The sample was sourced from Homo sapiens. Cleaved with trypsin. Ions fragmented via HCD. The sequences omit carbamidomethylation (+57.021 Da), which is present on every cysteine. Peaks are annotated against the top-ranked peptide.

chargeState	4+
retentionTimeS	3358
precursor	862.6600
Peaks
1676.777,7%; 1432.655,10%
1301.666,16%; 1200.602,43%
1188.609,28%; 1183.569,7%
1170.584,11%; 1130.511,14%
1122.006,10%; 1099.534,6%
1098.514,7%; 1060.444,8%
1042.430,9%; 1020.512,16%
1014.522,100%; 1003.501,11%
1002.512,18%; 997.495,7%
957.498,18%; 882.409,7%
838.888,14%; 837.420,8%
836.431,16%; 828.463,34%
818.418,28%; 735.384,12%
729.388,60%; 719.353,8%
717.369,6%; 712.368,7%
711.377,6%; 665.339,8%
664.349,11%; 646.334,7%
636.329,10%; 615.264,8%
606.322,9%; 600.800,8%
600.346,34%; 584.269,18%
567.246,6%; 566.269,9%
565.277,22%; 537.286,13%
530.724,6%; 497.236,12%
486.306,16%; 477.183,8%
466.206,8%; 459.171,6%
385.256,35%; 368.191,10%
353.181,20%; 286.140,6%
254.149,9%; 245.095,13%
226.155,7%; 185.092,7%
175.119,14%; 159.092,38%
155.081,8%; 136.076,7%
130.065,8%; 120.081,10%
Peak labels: 175.119: y1, 385.256: y3, 486.306: y4, 600.346: y5, 729.388: y6, 828.463: y7, 957.498: y8, 1014.522: y9, 1200.602: y10, 600.800: y10 2+, 1676.777: y14, 838.888: y14 2+, 882.409: y15 2+, 1130.511: y20 2+, 565.277: b6, 664.349: b7, 735.384: b8, 836.431: b9, 1020.512: b11, 1188.609: b13, 711.377: y6-H2O, 712.368: y6-NH3, 997.495: y9-NH3, 1183.569: y10-NH3, 1122.006: y20-NH3 2+, 646.334: b7-H2O, 717.369: b8-H2O, 818.418: b9-H2O, 1002.512: b11-H2O, 1170.584: b13-H2O, 155.081: internal PG, 185.092: internal PS, 245.095: internal PM[+15.9949], 254.149: internal PGV, 286.140: internal TPS, 353.181: internal PSPA, 368.191: internal PGVN, 477.183: internal PM[+15.9949]MT, 497.236: internal PGVNE, 584.269: internal PGVNES, 120.081: imm. F, 159.092: imm. W
Best candidate: VGGFGFVATPSPAPGVNESPM[+15.9949]MTWGEVENTPLR, 55%; else VGGFGFVATPSPAPGVNESPMM[+15.9949]TWGEVENTPLR, 40%
Protein match: Splicing factor ESS-2 homolog (ESS2, Q96DF8)
Location: 295-327
Neutral mass: 3446.611 Da